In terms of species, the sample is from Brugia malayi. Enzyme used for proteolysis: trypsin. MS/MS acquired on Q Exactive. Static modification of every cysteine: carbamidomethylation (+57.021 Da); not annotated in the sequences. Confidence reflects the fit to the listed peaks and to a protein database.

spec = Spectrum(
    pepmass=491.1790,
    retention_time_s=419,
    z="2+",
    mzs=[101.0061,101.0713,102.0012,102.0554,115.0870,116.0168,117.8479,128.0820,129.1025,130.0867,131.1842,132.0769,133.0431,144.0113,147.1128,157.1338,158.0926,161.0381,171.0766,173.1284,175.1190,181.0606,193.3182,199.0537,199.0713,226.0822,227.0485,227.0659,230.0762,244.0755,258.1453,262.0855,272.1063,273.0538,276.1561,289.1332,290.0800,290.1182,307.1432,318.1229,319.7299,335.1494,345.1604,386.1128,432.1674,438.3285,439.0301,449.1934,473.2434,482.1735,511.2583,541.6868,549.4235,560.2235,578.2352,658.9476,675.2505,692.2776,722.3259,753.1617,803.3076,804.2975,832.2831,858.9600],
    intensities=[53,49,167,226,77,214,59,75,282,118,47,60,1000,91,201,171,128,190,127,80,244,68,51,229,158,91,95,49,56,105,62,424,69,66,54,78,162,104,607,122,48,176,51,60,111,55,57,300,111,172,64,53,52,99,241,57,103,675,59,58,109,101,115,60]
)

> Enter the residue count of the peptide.
The peptide is 7 residues long.

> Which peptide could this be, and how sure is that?
CENENCR, 0.99

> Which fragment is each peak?
y1 = 175.1190, y2 = 335.1494, y3 = 449.1934, y4 = 578.2352, y5 = 692.2776, b2 = 290.0800, y1-NH3 = 158.0926, y2-NH3 = 318.1229, y3-NH3 = 432.1674, y4-H2O = 560.2235, y5-NH3 = 675.2505, y6-H2O = 803.3076, y6-NH3 = 804.2975, b3-H2O = 386.1128, a1 = 133.0431, a2 = 262.0855, prec-H2O++ = 482.1735, imm E = 102.0554

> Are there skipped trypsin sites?
There are none.

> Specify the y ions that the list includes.
y1, y2, y3, y4 and y5.